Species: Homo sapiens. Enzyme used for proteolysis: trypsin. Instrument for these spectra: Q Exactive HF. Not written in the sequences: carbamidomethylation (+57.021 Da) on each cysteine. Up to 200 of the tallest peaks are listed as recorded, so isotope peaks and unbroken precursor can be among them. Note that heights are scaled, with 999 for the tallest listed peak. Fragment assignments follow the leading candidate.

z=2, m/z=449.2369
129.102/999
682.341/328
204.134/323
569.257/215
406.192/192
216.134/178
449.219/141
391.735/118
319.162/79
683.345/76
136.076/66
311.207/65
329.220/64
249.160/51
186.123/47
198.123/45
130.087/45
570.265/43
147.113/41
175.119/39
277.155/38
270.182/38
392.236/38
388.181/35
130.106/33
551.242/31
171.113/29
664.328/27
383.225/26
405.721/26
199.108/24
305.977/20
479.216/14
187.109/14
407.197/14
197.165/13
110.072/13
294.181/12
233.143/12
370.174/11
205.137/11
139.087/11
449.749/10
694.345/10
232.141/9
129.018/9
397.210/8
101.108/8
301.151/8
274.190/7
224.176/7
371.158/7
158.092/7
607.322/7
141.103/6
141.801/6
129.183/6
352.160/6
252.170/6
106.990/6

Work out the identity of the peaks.
147.113 [y1]; 204.134 [y2]; 319.162 [y3]; 406.192 [y4]; 569.257 [y5]; 682.341 [y6]; 405.721 [y7(2+)]; 216.134 [b2]; 329.220 [b3]; 694.345 [b6]; 129.102 [y1-H2O]; 130.087 [y1-NH3]; 186.123 [y2-H2O]; 187.109 [y2-NH3]; 301.151 [y3-H2O]; 388.181 [y4-H2O]; 551.242 [y5-H2O]; 664.328 [y6-H2O]; 397.210 [y7-NH3(2+)]; 198.123 [b2-H2O]; 199.108 [b2-NH3]; 311.207 [b3-H2O]; 249.160 [int LY-CO]; 277.155 [int LY]; 479.216 [int LYSD]; 101.108 [imm. K]; 136.076 [imm. Y]; 130.106 [y1-H2O+i]; 205.137 [y2+i]; 407.197 [y4+i]; 570.265 [y5+i]; 683.345 [y6+i]

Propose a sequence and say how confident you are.
SKLYSDGK
How sure: 99%